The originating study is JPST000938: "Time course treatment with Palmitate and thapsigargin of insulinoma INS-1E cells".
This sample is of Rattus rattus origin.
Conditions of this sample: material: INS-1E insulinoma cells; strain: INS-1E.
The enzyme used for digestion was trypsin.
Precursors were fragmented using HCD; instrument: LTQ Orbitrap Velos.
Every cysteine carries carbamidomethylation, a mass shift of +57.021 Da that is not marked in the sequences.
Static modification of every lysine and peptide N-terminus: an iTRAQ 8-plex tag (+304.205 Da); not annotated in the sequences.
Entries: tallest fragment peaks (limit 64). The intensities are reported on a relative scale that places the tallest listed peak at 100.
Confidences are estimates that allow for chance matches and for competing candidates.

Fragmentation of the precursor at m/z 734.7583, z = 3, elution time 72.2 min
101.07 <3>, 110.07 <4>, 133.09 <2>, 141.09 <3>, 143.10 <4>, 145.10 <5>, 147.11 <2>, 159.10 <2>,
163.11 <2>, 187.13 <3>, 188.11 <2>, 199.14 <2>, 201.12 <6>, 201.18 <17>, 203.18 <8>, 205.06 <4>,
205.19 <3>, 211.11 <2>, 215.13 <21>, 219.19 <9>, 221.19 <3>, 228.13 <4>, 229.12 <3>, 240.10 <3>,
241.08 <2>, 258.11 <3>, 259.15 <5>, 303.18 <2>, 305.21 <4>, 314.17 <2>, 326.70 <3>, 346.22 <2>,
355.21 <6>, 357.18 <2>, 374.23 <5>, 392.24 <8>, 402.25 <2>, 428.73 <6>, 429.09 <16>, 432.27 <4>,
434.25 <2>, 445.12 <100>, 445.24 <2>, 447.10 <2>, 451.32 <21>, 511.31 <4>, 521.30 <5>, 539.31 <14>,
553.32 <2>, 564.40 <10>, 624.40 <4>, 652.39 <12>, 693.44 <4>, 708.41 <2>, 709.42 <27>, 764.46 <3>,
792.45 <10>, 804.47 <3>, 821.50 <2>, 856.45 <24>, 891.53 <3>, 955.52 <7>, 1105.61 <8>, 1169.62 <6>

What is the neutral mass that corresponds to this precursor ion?
The neutral mass is 2201.253 Da, from (m/z − 1.00728) × 3.

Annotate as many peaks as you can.
451.32: y1, 564.40: y2, 693.44: y3, 821.50: y4, 392.24: b1, 539.31: b2, 652.39: b3, 709.42: b4, 856.45: b5, 955.52: b6, 1169.62: b8, 804.47: y4-NH3, 402.25: y4-H2O 2+, 521.30: b2-H2O, 792.45: b5-CH4SO, 891.53: b6-CH4SO, 1105.61: b8-CH4SO, 511.31: a2, 314.17: internal-VVD, 357.18: internal-VQE, 101.07: Imm-Q, 305.21: intact tag

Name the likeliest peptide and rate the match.
SFLGM[+15.9949]VVDIVQELK, 99%